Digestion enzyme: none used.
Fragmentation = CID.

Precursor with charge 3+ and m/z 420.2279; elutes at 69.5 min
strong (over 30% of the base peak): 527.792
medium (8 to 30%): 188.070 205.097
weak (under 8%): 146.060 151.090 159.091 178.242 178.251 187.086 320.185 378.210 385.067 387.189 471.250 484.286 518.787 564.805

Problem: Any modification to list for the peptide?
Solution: The answer is no.

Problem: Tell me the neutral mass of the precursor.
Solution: It comes to 1257.662 Da, via (m/z − 1.00728) × 3.

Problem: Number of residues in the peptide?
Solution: Residue count: 9.

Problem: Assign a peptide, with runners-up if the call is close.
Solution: RLVDDRWLW (confident)

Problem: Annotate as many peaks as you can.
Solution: 159.091 = imm. W | 187.086 = y1-H2O | 205.097 = y1 | 378.210 = b6^2 | 471.250 = b7^2 | 484.286 = b4 | 518.787 = b8-H2O^2 | 527.792 = b8^2

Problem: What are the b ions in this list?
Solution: b4, b6, b7 and b8.